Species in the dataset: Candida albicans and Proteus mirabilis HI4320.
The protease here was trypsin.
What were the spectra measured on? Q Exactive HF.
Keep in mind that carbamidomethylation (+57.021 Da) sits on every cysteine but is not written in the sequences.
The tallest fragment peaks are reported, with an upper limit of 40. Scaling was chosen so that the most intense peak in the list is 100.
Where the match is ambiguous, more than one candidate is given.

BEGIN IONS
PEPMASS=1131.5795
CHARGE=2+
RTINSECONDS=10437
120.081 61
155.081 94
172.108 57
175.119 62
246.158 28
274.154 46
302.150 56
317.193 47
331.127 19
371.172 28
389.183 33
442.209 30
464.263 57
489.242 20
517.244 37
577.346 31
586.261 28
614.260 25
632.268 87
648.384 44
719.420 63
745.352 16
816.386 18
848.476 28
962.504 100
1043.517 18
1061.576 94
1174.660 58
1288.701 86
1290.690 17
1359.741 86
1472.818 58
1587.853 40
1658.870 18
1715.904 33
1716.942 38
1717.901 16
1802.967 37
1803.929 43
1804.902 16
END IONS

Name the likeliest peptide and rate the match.
GTPGFSGADLANLVNEAALFAAR (99%)

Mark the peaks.
y9 = 962.504 | y10 = 1061.576 | internal PG = 155.081 | y12 = 1288.701 | y13 = 1359.741 | y7 = 719.420 | y1 = 175.119 | immonium F = 120.081 | y11 = 1174.660 | y14 = 1472.818 | y4 = 464.263 | internal PGF = 302.150 | y3 = 317.193 | y6 = 648.384 | y15 = 1587.853 | internal PGFSGA = 517.244 | y17 = 1715.904 | internal PGFS = 389.183 | y5 = 577.346 | b5-H2O = 442.209 | y2 = 246.158 | b7-H2O = 586.261 | internal SGAD = 331.127

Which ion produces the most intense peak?
The identity of the m/z 962.504 peak is y9: the last 9 residues (NEAALFAAR), charge 1+.

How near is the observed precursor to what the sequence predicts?
The deviation from the calculated m/z of 1131.5793 is +0.2 ppm.

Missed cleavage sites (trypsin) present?
No missed cleavages.